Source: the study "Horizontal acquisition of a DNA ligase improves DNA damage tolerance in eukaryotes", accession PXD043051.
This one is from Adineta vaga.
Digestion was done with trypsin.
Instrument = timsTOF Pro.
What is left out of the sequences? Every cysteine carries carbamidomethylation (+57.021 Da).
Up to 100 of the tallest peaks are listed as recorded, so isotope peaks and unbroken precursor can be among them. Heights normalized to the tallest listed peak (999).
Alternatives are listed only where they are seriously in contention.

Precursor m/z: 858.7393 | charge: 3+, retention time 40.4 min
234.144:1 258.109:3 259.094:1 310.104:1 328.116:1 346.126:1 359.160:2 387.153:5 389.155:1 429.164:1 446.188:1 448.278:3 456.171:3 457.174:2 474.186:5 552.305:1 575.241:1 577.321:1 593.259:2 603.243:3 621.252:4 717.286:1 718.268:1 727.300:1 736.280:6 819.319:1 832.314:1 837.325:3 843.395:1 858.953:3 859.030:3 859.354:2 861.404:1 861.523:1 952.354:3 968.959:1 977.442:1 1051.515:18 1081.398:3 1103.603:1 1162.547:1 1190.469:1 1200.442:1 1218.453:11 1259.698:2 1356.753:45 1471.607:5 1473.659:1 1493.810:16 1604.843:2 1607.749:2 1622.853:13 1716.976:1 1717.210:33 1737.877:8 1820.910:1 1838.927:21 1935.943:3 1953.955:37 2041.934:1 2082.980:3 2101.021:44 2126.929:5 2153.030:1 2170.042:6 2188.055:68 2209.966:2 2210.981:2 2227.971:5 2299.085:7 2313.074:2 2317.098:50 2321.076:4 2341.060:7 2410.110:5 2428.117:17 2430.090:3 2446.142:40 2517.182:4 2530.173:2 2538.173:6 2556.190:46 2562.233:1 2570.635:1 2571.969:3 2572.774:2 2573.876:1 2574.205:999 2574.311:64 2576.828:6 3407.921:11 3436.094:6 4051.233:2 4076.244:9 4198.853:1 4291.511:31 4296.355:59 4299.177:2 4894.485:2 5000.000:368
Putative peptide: GAEESFDTDEHPRPQSTIETLSK - 0.90
Modified residues: none | Elemental formula: C108H168N30O43 | Calculated monoisotopic mass: 2573.1882 Da | Matched intensity: 67% | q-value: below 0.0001
Annotation: y2+ 234.144; b3+ 258.109; a4+ 359.160; b4+ 387.153; a5+ 446.188; y4+ 448.278; b5-H2O+ 456.171; b5-H2O+ M+1 457.174; b5+ 474.186; y10++ 552.305; y5+ 577.321; a6+ 593.259; b6-H2O+ 603.243; b6+ 621.252; b7-H2O+ 718.268; b13-H2O++ 727.300; b7+ 736.280; b8-H2O+ 819.319; b8+ 837.325; b9+ 952.354; y17-NH3++ 968.959; b10+ 1081.398; y10+ 1103.603; a11+ 1190.469; b11-H2O+ 1200.442; b11+ 1218.453; y11+ 1259.698; y12+ 1356.753; b13+ 1471.607; y13+ 1493.810; y14-H2O+ 1604.843; y14+ 1622.853; y15+ 1737.877; y16-H2O+ 1820.910; y16+ 1838.927; y17-H2O+ 1935.943; y17+ 1953.955; y18+ 2101.021; b19+ 2126.929; y19-H2O+ 2170.042; y19+ 2188.055; b20-H2O+ 2209.966; b20-H2O+ M+1 2210.981; b20+ 2227.971; y20-H2O+ 2299.085; a21+ 2313.074; y20+ 2317.098; b21+ 2341.060; y21+ 2446.142; y22+ 2517.182; p+ 2574.205